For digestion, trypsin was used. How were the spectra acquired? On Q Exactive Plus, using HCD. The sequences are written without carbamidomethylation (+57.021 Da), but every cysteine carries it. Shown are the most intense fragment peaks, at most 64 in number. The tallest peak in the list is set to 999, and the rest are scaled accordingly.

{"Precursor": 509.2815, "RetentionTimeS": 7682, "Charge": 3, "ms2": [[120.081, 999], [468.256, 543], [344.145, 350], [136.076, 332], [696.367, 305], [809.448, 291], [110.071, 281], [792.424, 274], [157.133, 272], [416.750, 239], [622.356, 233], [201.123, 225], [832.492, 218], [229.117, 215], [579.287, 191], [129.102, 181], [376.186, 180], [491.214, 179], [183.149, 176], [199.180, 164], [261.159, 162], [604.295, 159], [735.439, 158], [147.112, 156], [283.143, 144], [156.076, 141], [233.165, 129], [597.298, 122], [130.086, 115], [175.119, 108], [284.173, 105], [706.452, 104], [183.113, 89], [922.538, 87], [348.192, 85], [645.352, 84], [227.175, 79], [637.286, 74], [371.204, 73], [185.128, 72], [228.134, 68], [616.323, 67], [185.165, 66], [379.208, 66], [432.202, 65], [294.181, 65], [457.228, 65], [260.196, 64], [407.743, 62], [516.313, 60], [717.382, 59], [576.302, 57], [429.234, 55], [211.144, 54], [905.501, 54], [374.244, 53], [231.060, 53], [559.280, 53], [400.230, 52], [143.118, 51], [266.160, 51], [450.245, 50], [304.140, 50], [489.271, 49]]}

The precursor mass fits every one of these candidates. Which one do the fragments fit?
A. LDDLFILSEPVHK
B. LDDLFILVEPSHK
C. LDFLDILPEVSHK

Selected: B, LDDLFILVEPSHK. Count the b and y ions that match: 10 for A, 13 for B and 11 for C.

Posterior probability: 99%
What each peak is:
immonium H 110.07
immonium F 120.08
y1-H2O 129.10
y1-NH3 130.09
y1 147.11
int IL-CO 199.18
a2 201.12
int IL 227.18
b2 229.12
int DD 231.06
int LF-CO 233.17
int LF 261.16
y2-H2O 266.16
y2 284.17
b3 344.15
y3 371.20
int LFI 374.24
int DLF 376.19
a4 429.23
y4-H2O 450.25
b4 457.23
y4 468.26
int DLFI 489.27
int DDLF 491.21
a5 576.30
y5-H2O 579.29
y5 597.30
b5 604.30
y6 696.37
b6 717.38
y7-NH3 792.42
y7 809.45
y8-NH3 905.50
y8 922.54